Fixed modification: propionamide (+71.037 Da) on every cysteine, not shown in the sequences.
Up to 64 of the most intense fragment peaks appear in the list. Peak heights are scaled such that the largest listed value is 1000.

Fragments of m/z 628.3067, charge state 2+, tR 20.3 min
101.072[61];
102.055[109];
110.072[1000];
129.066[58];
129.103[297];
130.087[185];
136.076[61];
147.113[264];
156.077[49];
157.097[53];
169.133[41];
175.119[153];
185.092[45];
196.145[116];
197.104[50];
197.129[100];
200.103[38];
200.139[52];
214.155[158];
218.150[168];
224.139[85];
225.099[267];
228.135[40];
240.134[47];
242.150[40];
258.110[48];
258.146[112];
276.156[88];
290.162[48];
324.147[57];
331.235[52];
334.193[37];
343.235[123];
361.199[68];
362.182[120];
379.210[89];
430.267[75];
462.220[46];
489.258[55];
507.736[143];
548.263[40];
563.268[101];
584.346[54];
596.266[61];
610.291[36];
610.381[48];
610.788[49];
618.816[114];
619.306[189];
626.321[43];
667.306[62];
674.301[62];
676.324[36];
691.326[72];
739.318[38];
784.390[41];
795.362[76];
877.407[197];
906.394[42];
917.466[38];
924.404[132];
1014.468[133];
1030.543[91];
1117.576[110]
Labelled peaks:
  147.113 y1 +K
  276.156 y2 +E
  462.220 y4 +GE
  563.268 y5 +T
  691.326 y6 +Q
  877.407 y7 +W
  1014.468 y8 +H
  507.736 y8++
  242.150 b2 +QI
  379.210 b3 +H
  129.103 y1-H2O
  130.087 y1-NH3
  258.146 y2-H2O
  674.301 y6-NH3
  224.139 b2-H2O
  361.199 b3-H2O
  362.182 b3-NH3
  548.263 b4-NH3
  676.324 b5-NH3
  101.072 a1
  214.155 a2
  619.306 precursor-H2O++
  324.147 int. HW
  102.055 immonium E
  110.072 immonium H
Suggested sequence: QIHWQTGEEK 0.99
Precursor error: -0.4 ppm | Cleavages seen: 7 of 9 | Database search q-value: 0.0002 | Residues whose order the peaks leave open: Q1-I2, G7-E8

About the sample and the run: Peptides were generated by digestion with trypsin. Analysis was carried out on Q Exactive.